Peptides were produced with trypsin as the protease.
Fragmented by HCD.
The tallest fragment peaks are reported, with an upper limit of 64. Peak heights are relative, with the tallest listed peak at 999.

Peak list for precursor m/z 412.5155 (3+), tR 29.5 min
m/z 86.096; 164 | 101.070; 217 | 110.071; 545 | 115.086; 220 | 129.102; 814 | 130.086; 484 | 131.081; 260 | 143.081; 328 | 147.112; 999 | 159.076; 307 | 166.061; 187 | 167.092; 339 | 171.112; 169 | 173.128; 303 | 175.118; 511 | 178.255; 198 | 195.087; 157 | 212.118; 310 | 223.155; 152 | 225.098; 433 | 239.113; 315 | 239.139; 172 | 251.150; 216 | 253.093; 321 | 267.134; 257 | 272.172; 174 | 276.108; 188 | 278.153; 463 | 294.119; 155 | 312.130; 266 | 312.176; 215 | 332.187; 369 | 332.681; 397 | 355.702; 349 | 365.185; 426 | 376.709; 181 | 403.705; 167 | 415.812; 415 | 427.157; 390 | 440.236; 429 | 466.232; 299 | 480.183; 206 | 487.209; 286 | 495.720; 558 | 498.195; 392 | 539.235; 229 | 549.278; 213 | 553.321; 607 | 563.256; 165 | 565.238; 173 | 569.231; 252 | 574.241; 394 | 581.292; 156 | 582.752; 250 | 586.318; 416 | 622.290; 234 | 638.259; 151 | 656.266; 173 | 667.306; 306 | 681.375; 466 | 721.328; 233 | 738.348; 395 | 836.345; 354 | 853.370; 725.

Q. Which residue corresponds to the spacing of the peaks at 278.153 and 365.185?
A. Observed difference: 87.032. Matching residue: serine (S). Residue mass: 87.032.

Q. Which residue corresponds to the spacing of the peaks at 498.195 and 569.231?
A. A residue mass of 71.037, that of alanine (A), matches the observed gap of 71.036.

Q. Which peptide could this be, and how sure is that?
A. ASSHDASNTSMK (confident, 99%)

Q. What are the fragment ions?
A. 110.071 -> imm(H); 129.102 -> y1-H2O+; 130.086 -> y1-NH3+; 131.081 -> a2+; 147.112 -> y1+; 159.076 -> b2+; 225.098 -> int(SH); 253.093 -> int(HD); 278.153 -> y2+; 294.119 -> int(SSH-H2O); 312.130 -> int(SSH); 365.185 -> y3+; 427.157 -> int(SSHD); 466.232 -> y4+; 480.183 -> b5-H2O+; 487.209 -> y9-NH3++; 495.720 -> y9++; 498.195 -> b5+; 539.235 -> y10++; 569.231 -> b6+; 574.241 -> y11-NH3++; 582.752 -> y11++; 638.259 -> b7-H2O+; 656.266 -> b7+; 667.306 -> y6+; 738.348 -> y7+; 836.345 -> y8-NH3+; 853.370 -> y8+

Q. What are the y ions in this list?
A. y1, y2, y3, y4, y6, y7, y8, y9, y10 and y11.

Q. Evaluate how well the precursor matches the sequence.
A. The calculated m/z is 412.5155, so the error is -0.1 ppm.

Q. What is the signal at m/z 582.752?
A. mz=582.752; ion=y11++; description=the last 11 residues (SSHDASNTSMK), charge 2+